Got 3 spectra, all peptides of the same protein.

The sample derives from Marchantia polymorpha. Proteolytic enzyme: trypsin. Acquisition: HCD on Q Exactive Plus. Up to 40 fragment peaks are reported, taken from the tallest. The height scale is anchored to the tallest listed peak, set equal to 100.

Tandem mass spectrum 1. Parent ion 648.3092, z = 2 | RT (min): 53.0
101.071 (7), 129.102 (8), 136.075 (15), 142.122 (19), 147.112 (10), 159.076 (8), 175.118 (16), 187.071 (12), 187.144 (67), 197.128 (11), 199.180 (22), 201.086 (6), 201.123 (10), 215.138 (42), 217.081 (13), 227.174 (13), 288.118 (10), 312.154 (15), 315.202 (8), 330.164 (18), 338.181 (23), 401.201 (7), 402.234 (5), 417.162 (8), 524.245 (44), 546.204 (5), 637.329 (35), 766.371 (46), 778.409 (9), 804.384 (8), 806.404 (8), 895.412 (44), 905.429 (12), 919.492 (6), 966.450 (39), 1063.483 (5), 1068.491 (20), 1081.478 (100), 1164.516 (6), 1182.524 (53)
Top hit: ITDAEELGEYR (99%)
Fragment ions:
1081.478,y9
187.144,a2
1182.524,y10
766.371,y6
895.412,y7
524.245,y4
215.138,b2
966.450,y8
637.329,y5
338.181,y2
330.164,b3
175.118,y1
136.075,Imm-Y
312.154,b3-H2O
217.081,int. TD
187.071,int. DA
197.128,b2-H2O
288.118,int. TDA
417.162,int. TDAE
159.076,int. DA-CO
401.201,b4
1164.516,y10-H2O
201.086,int. AE

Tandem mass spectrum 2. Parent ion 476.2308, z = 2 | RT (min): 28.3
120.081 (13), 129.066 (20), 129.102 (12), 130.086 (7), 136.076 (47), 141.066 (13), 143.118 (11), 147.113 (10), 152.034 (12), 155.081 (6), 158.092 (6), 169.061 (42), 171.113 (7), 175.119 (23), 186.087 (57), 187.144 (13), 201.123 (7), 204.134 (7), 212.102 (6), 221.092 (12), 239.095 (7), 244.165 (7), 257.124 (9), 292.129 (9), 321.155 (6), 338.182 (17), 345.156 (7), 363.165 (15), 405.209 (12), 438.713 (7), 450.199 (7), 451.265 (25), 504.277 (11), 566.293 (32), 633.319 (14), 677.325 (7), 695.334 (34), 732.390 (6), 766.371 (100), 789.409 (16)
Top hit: GQAEDLYR (99%)
Fragment ions:
766.371,y6
186.087,b2
136.076,Imm-Y
169.061,b2-NH3
695.334,y5
566.293,y4
451.265,y3
175.119,y1
338.182,y2
257.124,b3
438.713,y7-H2O++
677.325,y5-H2O
321.155,y2-NH3
158.092,a2
Likely co-fragmented peptide: YGVEVGGSGK [z=2] - y1 147.113, y2 204.134, b2 221.092, y5 405.209, y6 504.277, y7 633.319, y8 732.390, y9 789.409

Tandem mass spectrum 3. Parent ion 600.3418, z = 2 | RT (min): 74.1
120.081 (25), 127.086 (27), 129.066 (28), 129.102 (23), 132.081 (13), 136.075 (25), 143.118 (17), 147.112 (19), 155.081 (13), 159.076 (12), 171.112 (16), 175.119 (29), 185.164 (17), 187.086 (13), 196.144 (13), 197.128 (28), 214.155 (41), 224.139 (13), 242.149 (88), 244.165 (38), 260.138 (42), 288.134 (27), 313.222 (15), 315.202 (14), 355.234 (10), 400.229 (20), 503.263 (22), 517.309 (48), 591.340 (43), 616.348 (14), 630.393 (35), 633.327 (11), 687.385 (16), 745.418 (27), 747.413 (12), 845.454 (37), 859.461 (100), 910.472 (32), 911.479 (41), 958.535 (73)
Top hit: QLLGTAIGMAPK (99%)
Fragment ions:
242.149,b2
958.535,y10
591.340,p-H2O++
214.155,a2
244.165,y2
845.454,y9
129.102,y1-H2O
503.263,y5
147.112,y1
687.385,y7
315.202,y3
616.348,y6
224.139,b2-H2O
355.234,b3

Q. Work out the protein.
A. Crooked neck protein (Mp_6g08750, A0AAF6BQ02).

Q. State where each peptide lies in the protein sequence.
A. ITDAEELGEYR (62-72), GQAEDLYR (294-301), QLLGTAIGMAPK (442-453).

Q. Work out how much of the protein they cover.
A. The covered part amounts to 31 of 710 residues (4%).